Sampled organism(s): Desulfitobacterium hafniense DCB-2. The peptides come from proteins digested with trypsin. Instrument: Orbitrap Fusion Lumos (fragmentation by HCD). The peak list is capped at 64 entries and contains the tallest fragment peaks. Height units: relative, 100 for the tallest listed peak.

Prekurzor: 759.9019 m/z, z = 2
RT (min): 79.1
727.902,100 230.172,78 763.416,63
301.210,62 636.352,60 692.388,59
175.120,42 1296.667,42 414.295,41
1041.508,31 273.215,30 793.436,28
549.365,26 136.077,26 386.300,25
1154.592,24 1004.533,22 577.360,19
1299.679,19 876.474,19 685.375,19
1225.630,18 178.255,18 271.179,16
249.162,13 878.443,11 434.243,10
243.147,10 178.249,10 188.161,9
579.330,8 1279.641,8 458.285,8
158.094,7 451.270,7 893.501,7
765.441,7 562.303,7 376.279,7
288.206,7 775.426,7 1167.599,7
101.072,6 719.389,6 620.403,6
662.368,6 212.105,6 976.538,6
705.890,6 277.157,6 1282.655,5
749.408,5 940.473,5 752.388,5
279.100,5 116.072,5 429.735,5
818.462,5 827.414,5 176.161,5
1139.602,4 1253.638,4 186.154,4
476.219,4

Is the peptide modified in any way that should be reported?
Yes. Modification entry: a TMT 6/10/11-plex tag on the N-terminus and oxidation on M6.

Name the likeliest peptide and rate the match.
(+229.16)-AIYDTM(+15.99)QYIR
P(correct): 99%
Other possibilities: none close

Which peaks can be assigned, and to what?
175.120 y1
288.206 y2
451.270 y3
579.330 y4
827.414 y6
301.210 b1
414.295 b2
577.360 b3
692.388 b4
793.436 b5
940.473 b6
158.094 y1-NH3
271.179 y2-NH3
434.243 y3-NH3
562.303 y4-NH3
662.368 y5-CH4SO
763.416 y6-CH4SO
878.443 y7-CH4SO
1041.508 y8-CH4SO
1154.592 y9-CH4SO
775.426 b5-H2O
876.474 b6-CH4SO
1004.533 b7-CH4SO
1167.599 b8-CH4SO
273.215 a1
386.300 a2
549.365 a3
765.441 a5
727.902 precursor-CH4SO^2
101.072 imm Q
136.077 imm Y
230.172 whole tag

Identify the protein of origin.
ATP-dependent Clp protease proteolytic subunit 2 (clpP2, Q24S49), residues 77 to 86.